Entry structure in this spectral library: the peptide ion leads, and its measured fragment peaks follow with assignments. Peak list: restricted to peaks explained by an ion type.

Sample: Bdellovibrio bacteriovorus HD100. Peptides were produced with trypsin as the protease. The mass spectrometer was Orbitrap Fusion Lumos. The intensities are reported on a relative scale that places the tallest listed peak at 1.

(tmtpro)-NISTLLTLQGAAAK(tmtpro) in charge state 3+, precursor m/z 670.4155
215.139 (0.15) "int. TL"
242.149 (0.09) "int. LQ"
257.124 (0.07) "int. QGA"
299.170 (0.05) "int. LQG"
305.214 (0.14) "cleaved tag"
419.258 (0.18) "b1+"
451.320 (0.90) "y1+"
515.316 (0.35) "b2-NH3+"
522.357 (0.91) "y2+"
532.341 (0.21) "b2+"
588.865 (0.28) "y9++"
593.394 (0.71) "y3+"
619.374 (0.22) "b3+"
664.433 (0.28) "y4+"
702.410 (0.66) "b4-H2O+"
720.421 (0.91) "b4+"
721.453 (0.83) "y5+"
805.510 (0.10) "a5+"
815.493 (0.16) "b5-H2O+"
832.487 (0.17) "y6-NH3+"
833.504 (1.00) "b5+"
849.510 (0.19) "y6+"
946.588 (0.39) "b6+"
1029.626 (0.42) "b7-H2O+"
1047.635 (0.21) "b7+"
1142.711 (0.06) "b8-H2O+"
Match probability: 0.99

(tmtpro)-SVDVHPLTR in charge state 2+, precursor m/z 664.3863
211.143 (0.03) "int. PL"
235.118 (0.02) "int. HP"
237.134 (0.03) "int. VH"
259.140 (0.05) "y2-NH3+"
276.165 (0.04) "y2+"
305.214 (0.10) "cleaved tag"
312.190 (0.03) "int. PLT"
364.250 (0.02) "a1+"
372.223 (0.02) "y3-NH3+"
392.246 (0.09) "b1+"
421.738 (0.15) "b5++"
469.276 (0.20) "y4-NH3+"
470.263 (0.06) "b6++"
486.303 (0.36) "y4+"
491.314 (0.05) "b2+"
526.805 (0.06) "b7++"
568.322 (0.04) "b8-H2O++"
577.330 (0.02) "b8++"
606.341 (0.60) "b3+"
623.362 (0.15) "y5+"
655.384 (0.08) "precursor-H2O++"
655.875 (0.17) "precursor-NH3++"
677.411 (0.04) "a4+"
704.417 (0.02) "y6-H2O+"
705.409 (0.33) "b4+"
722.430 (1.00) "y6+"
814.473 (0.10) "a5+"
820.433 (0.06) "y7-NH3+"
837.457 (0.10) "y7+"
842.468 (0.26) "b5+"
936.525 (0.08) "y8+"
1052.596 (0.03) "b7+"
Match probability: 0.99

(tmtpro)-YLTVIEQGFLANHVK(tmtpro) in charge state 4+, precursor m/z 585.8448
205.097 (0.04) "int. GF"
215.138 (0.07) "int. LT"
240.097 (0.10) "int. EQ-H2O"
243.133 (0.09) "int. IE"
252.109 (0.05) "int. NH"
258.108 (0.04) "int. EQ"
305.214 (0.06) "cleaved tag"
318.180 (0.08) "int. GFL"
333.155 (0.10) "int. QGF"
344.227 (0.20) "y3++"
401.248 (0.14) "y4++"
428.254 (0.07) "y5-NH3++"
436.767 (0.23) "y5++"
440.282 (0.08) "a1+"
451.319 (0.78) "y1+"
468.277 (0.48) "b1+"
493.308 (0.18) "y6++"
550.387 (0.56) "y2+"
566.843 (0.11) "y7++"
581.361 (0.46) "b2+"
595.353 (0.40) "y8++"
650.870 (0.35) "y9-NH3++"
659.382 (0.12) "y9++"
664.398 (0.84) "b3-H2O+"
682.409 (1.00) "b3+"
687.446 (0.30) "y3+"
714.899 (0.14) "y10-H2O++"
723.903 (0.23) "y10++"
753.482 (0.10) "a4+"
763.466 (0.32) "b4-H2O+"
780.448 (0.12) "y11++"
781.476 (0.91) "b4+"
801.489 (0.22) "y4+"
855.502 (0.03) "y5-NH3+"
872.526 (0.17) "y5+"
894.559 (0.15) "b5+"
985.612 (0.05) "y6+"
1023.604 (0.05) "b6+"
1189.693 (0.02) "y8+"
Match probability: 0.99

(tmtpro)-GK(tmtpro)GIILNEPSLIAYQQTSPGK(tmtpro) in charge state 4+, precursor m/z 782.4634
303.199 (0.17) "y3++"
305.216 (0.24) "cleaved tag"
451.319 (0.82) "y1+"
482.823 (0.23) "b4++"
508.340 (0.24) "y2+"
539.366 (0.24) "b5++"
605.395 (0.66) "y3+"
652.930 (0.39) "b7++"
692.430 (0.32) "y4+"
717.453 (1.00) "b8++"
800.484 (0.33) "b10-H2O++"
809.493 (0.51) "b10++"
857.029 (0.27) "b11-H2O++"
866.035 (0.26) "b11++"
866.536 (0.41) "b11++ isotope"
958.102 (0.33) "b13++"
Match probability: 0.99

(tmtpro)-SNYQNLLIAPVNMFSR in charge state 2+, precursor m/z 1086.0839
506.290 (0.32) "b2+"
669.351 (0.40) "b3+"
797.416 (0.60) "b4+"
850.423 (0.53) "y7+"
911.455 (0.43) "b5+"
921.463 (1.00) "y8+"
1034.545 (0.46) "y9+"
1035.550 (0.51) "y9+ isotope"
1077.581 (0.60) "precursor-NH3++"
1137.624 (0.57) "b7+"
1147.631 (0.75) "y10+"
1250.699 (0.30) "b8+"
Match probability: 0.99